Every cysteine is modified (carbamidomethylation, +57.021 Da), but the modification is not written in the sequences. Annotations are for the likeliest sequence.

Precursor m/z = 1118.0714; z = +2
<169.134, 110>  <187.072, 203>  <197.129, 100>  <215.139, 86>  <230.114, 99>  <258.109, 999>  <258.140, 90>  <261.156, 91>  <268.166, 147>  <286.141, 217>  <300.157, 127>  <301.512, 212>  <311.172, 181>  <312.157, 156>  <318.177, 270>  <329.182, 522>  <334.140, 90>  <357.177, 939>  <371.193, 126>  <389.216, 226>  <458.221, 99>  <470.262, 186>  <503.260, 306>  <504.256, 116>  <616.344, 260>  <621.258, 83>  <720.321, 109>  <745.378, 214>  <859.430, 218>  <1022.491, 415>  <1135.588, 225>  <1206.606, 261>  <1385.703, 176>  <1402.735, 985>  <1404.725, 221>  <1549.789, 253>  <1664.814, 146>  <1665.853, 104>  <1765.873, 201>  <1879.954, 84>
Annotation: int PV-CO at 169.134, b2 at 187.072, int PV at 197.129, int IT at 215.139, a3 at 230.114, b3 at 258.109, y3 at 261.156, int PVA at 268.166, int DAV at 286.141, y4 at 318.177, a4 at 329.182, b4 at 357.177, y5 at 389.216, b5 at 470.262, y6 at 503.260, y7 at 616.344, y8 at 745.378, y9 at 859.430, y10 at 1022.491, y11 at 1135.588, y12 at 1206.606, y14-NH3 at 1385.703, y14 at 1402.735, y15 at 1549.789, y16 at 1664.814, y17 at 1765.873
Match: ADAVITDFPVALYNELNAGGGK
How sure: 0.99
Alternatives: none
Chemical formula: C100H155N25O33
Intensity explained: 81%
Stretches of unproven order: A1-D2, P9-V10, G20-K22

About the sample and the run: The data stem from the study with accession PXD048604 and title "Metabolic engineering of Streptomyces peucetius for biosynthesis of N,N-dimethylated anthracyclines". Species: Streptomyces peucetius subsp. caesius. Proteins were proteolysed with trypsin. Instrument: Q Exactive HF; fragmentation: HCD.